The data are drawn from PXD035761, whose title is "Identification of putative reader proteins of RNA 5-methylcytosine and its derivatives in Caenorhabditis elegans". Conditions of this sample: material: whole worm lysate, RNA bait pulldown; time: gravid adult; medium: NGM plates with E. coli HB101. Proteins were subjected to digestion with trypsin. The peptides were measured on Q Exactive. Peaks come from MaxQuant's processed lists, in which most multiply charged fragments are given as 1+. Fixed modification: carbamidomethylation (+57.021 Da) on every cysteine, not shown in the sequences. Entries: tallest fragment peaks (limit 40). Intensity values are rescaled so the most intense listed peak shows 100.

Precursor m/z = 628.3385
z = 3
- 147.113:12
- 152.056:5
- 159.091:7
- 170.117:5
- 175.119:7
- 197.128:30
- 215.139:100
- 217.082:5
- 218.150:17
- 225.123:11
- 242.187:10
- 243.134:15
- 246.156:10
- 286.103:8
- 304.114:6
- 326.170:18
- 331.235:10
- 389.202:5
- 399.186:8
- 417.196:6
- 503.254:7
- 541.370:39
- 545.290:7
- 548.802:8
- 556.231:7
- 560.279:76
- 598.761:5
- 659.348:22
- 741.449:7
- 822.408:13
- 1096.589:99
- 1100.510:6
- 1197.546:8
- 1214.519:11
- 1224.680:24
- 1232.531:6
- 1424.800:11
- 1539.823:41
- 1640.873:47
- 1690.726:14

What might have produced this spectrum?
{"EITN(deam)SLKPEEAEPLLAK": 0.95}

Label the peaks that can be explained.
215.14 -> a2, 1096.59 -> y10, 1640.87 -> y15, 1539.82 -> y14, 541.37 -> y5, 1224.68 -> y11, 326.17 -> b3-H2O, 218.15 -> y2, 243.13 -> b2, 147.11 -> y1, 1424.80 -> y13, 225.12 -> b2-H2O, 331.24 -> y3, 242.19 -> internal LK, 548.80 -> y10 2+, 286.10 -> internal TN(deam)S-H2O, 741.45 -> y7, 304.11 -> internal TN(deam)S, 417.20 -> internal ITN(deam)S, 217.08 -> internal TN(deam)

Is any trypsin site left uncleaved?
No.

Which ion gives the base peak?
The annotation at m/z 215.139 is a2, which stands for the first 2 residues (EI), charge 1+, minus CO.

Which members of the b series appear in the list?
b2.

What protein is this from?
Nuclear anchorage protein 1 (anc-1, Q9N4M4), residues 3869 to 3885.